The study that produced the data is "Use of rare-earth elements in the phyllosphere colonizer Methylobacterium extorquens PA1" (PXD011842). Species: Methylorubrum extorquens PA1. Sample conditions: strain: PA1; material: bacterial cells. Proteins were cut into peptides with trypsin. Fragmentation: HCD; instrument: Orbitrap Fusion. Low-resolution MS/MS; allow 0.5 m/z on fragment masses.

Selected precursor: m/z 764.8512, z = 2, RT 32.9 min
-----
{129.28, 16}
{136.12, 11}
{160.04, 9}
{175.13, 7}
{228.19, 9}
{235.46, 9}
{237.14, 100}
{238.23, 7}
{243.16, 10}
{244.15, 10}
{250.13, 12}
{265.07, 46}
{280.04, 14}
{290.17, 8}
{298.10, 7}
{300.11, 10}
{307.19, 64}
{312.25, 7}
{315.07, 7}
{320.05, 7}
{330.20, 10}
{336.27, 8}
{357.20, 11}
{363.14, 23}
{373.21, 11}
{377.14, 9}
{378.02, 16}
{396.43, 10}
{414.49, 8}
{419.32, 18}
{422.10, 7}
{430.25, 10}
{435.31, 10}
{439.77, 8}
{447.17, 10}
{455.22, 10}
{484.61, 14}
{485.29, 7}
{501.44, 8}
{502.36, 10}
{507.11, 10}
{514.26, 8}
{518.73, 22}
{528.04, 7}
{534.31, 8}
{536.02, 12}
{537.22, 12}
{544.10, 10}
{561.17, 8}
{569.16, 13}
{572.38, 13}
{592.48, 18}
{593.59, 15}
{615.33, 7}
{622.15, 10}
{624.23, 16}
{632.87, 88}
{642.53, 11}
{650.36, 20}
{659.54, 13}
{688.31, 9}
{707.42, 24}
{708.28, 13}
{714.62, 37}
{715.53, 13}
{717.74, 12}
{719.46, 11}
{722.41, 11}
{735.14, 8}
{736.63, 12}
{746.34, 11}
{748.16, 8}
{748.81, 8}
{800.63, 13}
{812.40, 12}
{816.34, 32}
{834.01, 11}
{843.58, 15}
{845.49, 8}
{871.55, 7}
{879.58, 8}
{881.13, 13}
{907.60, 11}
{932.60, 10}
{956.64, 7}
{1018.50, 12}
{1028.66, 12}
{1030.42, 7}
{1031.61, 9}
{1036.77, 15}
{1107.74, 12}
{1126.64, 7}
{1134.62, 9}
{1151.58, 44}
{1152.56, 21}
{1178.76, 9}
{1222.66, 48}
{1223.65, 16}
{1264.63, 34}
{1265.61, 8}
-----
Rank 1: TYLDETVREDC(+57.02)K (0.99)
Modifications: carbamidomethylation on C11 | Bond coverage: 7 of 11 | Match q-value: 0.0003 | Protein: Lipoprotein (BK022_09385, A0A1S1P1J2) | Position in protein: 98-109 | Protein's organism: Methylorubrum extorquens | Measured neutral mass: 1527.688 Da
Peak identities: 136.12 imm Y, 237.14 a2+, 265.07 b2+, 290.17 y2-NH3+, 307.19 y2+, 422.10 y3+, 632.87 y10++, 707.42 y5+, 708.28 y5+ M+1, 714.62 y11++, 907.60 y7+, 1018.50 y8-H2O+, 1107.74 b9+, 1151.58 y9+, 1152.56 y9+ M+1, 1222.66 b10+, 1223.65 b10+ M+1, 1264.63 y10+, 1265.61 y10+ M+1